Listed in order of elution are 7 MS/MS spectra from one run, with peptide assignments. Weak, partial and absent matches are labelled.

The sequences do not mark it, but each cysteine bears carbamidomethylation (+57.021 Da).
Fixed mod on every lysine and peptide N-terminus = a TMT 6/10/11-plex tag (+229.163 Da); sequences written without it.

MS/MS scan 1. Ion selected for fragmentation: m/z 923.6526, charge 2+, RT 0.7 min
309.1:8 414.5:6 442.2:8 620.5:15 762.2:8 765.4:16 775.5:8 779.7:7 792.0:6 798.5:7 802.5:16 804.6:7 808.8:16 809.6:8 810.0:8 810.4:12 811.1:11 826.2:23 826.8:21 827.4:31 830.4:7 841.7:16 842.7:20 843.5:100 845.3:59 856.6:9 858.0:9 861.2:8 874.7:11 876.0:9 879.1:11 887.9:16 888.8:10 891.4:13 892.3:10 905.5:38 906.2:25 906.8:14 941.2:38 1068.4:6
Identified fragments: none made
First choice: no reliable match

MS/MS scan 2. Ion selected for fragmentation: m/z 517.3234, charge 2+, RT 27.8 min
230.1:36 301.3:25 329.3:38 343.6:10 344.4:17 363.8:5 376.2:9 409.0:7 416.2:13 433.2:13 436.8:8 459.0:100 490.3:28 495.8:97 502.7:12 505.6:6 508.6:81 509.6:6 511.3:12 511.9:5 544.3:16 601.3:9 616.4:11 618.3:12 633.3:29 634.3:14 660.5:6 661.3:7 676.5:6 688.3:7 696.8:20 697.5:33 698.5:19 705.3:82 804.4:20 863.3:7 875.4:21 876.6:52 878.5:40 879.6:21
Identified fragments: none made
First choice: none found

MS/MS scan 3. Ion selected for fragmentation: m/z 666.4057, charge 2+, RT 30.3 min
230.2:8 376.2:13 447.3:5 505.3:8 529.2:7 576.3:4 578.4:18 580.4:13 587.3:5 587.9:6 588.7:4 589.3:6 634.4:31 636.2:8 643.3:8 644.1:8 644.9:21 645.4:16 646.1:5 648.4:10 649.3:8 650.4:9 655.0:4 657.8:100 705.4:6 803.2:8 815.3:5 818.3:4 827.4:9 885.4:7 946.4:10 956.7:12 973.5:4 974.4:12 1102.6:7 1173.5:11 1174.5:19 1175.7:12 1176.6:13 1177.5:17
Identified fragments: y1 +K (376.2), y2 +E (505.3), y3 +E (634.4), y4 +A (705.4), y6 +LQ (946.4), b5 (827.4), b6 +E (956.7), y5-H2O (815.3), p-H2O²⁺ (657.8)
First choice: RLQAEEK
Conf.: tentative
Alternatives: QRLEEAK [speculative]

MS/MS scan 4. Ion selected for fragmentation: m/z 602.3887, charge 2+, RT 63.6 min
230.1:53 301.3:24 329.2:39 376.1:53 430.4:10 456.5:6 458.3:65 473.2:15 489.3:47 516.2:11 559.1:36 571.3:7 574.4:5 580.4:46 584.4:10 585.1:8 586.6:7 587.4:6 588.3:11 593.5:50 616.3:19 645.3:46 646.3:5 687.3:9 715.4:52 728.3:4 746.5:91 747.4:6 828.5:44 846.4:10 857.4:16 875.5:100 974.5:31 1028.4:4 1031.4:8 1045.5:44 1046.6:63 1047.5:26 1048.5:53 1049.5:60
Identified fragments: y1 +K (376.1), y2 +L (489.3), y4 +GV (645.3), y5 +T (746.5), y6 +E (875.5), b1 +V (329.2), b2 +E (458.3), b3 +T (559.1), b4 +G (616.3), b5 +V (715.4), b6 +L (828.5), y3-NH3 (571.3), y5-H2O (728.3), y6-H2O (857.4), a5 (687.3), y3 or a4 (588.3), p-H2O²⁺ (593.5), y4 isotope (646.3), y5 isotope (747.4)
First choice: VETGVLK
Conf.: good
Modified residues: only the fixed ones
Calculated monoisotopic mass: 1202.7640 Da
Intensity explained: 58%
Order not shown by the fragments: none

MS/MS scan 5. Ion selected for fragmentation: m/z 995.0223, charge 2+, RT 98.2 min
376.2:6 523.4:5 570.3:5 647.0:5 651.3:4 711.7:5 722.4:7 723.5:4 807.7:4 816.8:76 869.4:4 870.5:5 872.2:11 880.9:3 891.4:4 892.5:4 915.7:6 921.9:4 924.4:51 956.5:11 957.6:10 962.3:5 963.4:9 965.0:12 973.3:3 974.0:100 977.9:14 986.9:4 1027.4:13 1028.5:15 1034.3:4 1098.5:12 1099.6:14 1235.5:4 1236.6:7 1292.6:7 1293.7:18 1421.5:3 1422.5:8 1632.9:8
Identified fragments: none made
First choice: unassigned

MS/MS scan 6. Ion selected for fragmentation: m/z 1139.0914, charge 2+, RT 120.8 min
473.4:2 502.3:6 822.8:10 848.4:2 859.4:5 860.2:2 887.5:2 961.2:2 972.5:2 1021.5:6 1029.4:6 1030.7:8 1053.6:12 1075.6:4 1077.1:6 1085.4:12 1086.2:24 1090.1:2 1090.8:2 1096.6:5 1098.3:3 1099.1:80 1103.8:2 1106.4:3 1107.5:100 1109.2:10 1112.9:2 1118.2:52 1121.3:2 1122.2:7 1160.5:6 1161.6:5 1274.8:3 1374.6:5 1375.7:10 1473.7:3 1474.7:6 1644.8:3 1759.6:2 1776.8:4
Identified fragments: none made
First choice: no reliable match

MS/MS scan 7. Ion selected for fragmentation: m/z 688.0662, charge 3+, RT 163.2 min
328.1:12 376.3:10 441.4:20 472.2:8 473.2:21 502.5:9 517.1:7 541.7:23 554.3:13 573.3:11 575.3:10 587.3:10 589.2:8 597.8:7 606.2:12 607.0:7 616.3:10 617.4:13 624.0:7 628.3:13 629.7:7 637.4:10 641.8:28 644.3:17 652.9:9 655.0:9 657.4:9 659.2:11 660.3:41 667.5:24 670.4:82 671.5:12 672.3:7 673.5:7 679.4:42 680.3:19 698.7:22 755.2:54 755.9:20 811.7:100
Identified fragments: none made
First choice: unassigned

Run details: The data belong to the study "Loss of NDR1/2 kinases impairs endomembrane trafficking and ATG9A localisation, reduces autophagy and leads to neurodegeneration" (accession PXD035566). organism=Mus musculus. Recorded for this sample: strain: C57BL/6J background; material: hippocampus; time: postnatal day 20; extract: total proteome (phospho-enrichment flow-through), high-pH reversed-phase fraction; tmt mix: 5 control and 5 Ndr1/2 double knockout hippocampi; fraction: high-pH fraction 4. Protease used: trypsin. Acquired on Orbitrap Eclipse with CID. The fragment scans are low resolution (about ±0.5 m/z).